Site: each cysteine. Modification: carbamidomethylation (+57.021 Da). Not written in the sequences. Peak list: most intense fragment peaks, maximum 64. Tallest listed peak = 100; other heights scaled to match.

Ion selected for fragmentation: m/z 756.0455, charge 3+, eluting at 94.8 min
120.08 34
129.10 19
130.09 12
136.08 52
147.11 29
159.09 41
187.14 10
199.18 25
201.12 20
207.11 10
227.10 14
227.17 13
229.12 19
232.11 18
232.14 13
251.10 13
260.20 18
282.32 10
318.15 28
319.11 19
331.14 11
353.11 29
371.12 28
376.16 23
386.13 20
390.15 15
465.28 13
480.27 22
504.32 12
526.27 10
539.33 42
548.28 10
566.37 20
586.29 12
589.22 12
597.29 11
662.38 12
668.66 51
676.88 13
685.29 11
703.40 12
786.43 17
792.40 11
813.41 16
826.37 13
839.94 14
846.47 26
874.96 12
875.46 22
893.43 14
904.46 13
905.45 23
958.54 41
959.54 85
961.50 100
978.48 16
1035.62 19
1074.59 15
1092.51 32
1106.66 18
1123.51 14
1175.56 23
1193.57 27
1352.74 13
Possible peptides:
  DSNSLAYYN(+0.98)MANGAVIHLALK (75%)
  something unlisted (25%)
Observed mass: 2265.115 Da
Fragment ions: 129.10 = y1-H2O, 130.09 = y1-NH3, 136.08 = immonium Y, 147.11 = y1, 260.20 = y2, 386.13 = b4-H2O, 676.88 = y13++, 839.94 = y15++, 875.46 = y16++, 1035.62 = y10, 1106.66 = y11, 1352.74 = y13

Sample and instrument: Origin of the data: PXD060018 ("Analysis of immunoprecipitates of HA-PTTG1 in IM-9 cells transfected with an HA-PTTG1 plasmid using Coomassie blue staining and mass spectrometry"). The sample material stems from Homo sapiens. Experimental condition: strain: IM-9; material: cells; genotype: overexpression of HA-PTTG1; treatment: anti-HA immunoprecipitation (bait HA-PTTG1); extract: anti-HA agarose immunoprecipitate, SDS-PAGE gel bands. Proteins were digested with trypsin. How were the spectra acquired? On LTQ Orbitrap, using HCD.